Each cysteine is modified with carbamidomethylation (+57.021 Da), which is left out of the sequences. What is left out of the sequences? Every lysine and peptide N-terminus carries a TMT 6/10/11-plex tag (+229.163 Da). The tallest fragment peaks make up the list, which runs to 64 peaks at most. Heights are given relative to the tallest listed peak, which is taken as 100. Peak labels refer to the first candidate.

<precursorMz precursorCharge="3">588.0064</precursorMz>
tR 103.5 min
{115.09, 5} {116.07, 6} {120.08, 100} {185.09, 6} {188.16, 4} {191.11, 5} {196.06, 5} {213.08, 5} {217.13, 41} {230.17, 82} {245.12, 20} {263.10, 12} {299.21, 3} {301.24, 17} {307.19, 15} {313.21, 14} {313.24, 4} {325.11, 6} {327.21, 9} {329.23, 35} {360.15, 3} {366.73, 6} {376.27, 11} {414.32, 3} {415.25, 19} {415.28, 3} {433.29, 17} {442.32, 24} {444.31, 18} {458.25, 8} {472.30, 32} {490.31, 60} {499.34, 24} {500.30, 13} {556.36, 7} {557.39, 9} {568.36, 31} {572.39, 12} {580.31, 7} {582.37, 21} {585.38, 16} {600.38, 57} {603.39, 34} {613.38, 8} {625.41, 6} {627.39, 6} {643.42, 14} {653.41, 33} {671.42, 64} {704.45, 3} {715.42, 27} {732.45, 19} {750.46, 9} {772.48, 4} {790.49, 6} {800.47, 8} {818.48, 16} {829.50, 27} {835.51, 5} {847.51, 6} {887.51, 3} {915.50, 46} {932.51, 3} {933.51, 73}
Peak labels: nothing assigned
Peptide: no reliable match
Measured neutral mass: 1760.997 Da

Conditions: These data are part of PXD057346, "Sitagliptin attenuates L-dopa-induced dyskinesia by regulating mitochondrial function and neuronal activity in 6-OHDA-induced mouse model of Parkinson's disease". organism=Mus musculus. Experimental condition: run type: fraction series; material: striatum; mixed conditions: vehicle + L-dopa and sitagliptin + L-dopa; fraction: fraction 01. enzyme=trypsin. Peptides were fragmented with HCD and the spectra were recorded on Orbitrap Exploris 240.